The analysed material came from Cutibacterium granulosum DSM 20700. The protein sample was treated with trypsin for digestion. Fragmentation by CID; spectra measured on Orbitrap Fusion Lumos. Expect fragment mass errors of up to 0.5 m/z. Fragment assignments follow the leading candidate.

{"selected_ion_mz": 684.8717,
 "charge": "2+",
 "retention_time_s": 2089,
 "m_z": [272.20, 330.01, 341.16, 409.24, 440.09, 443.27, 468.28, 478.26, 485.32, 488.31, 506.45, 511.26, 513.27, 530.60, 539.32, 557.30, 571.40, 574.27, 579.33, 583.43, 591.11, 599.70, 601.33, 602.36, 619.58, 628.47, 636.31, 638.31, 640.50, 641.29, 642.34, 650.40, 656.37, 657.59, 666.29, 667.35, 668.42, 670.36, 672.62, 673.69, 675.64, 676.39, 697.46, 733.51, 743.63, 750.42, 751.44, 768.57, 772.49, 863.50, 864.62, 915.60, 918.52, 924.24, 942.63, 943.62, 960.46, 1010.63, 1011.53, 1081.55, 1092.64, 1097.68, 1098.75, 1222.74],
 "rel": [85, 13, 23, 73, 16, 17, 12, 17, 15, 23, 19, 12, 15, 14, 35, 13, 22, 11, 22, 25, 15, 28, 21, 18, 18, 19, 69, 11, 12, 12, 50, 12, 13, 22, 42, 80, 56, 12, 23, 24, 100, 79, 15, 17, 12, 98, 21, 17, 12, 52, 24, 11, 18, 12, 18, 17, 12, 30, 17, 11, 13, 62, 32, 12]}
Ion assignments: precursor-H2O++ = 675.64 | y7 = 750.42 | y2 or b3 = 272.20 | y3 = 409.24 | y6 = 636.31 | y10 = 1097.68 | y8 = 863.50 | y10 isotope = 1098.75 | y9 = 1010.63 | y8 isotope = 864.62 | b4-H2O = 341.16 | b5-H2O = 488.31 | y5 = 579.33 | y7 isotope = 751.44 | b6-H2O = 601.33 | y12++ = 628.47 | a5 = 478.26 | y9 isotope = 1011.53 | b8-H2O = 772.49 | b10 = 960.46
Peptide matches:
#1 LGTSFINGGIHPR: very high
Mods: none
Chemical formula: C61H97N19O17
Monoisotopic mass: 1367.7310 Da
Precursor error: -1.6 ppm
Intensity explained: 46%
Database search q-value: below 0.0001
Observed mass: 1367.729 Da
Residues whose order the peaks leave open: G2-T3, G9-I10, H11-R13